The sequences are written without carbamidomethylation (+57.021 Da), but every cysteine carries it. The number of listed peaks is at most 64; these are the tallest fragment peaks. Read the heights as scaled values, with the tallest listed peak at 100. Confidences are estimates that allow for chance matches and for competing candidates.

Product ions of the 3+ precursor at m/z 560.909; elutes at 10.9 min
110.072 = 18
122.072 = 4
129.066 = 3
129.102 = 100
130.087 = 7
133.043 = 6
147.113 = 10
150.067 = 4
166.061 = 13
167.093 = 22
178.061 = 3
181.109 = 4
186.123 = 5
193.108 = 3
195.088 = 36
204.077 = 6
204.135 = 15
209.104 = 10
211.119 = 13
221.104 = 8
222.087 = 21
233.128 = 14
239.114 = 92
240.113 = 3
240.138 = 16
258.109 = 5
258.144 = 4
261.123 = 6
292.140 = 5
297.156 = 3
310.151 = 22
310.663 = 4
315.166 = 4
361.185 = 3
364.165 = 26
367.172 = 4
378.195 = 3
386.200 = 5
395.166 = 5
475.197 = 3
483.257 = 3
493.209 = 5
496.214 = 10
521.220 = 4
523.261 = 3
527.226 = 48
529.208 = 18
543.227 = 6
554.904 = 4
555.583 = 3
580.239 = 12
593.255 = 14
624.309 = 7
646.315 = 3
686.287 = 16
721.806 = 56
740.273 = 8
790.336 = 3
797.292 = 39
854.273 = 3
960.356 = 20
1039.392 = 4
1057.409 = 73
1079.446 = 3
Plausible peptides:
1. THAGEKPYGCSECGK: very high, 99%
Chemical formula: C68H105N21O25S2; Monoisotopic mass: 1679.7032 Da; Share of listed intensity explained: 81%; Cleavages seen: 14 of 14; Measured neutral mass: 1679.705 Da; Order not fixed by the main ion series: none
Peak assignments:
- 147.113: y1
- 204.135: y2
- 364.165: y3
- 493.209: y4
- 580.239: y5
- 740.273: y6
- 797.292: y7
- 960.356: y8
- 1057.409: y9
- 529.208: y9++
- 593.255: y10++
- 686.287: y12++
- 721.806: y13++
- 790.336: y14++
- 527.226: y14+++
- 239.114: b2
- 310.151: b3
- 367.172: b4
- 496.214: b5
- 624.309: b6
- 361.185: b7++
- 129.102: y1-H2O
- 130.087: y1-NH3
- 186.123: y2-H2O
- 475.197: y4-H2O
- 1039.392: y9-H2O
- 221.104: b2-H2O
- 292.140: b3-H2O
- 211.119: a2
- 554.904: prec-H2O+++
- 129.066: internal AG
- 181.109: internal HA-CO
- 209.104: internal HA
- 233.128: internal PY-CO
- 258.109: internal AGE
- 258.144: internal EK
- 261.123: internal PY
- 297.156: internal GEK-H2O
- 315.166: internal GEK
- 395.166: internal HAGE
- 110.072: immonium H
- 133.043: immonium C(cam)

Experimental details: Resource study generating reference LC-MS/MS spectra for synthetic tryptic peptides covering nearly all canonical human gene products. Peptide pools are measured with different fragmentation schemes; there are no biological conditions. Conditions of this sample: run type: standard. Fragmentation type: HCD. Source: synthetic peptides.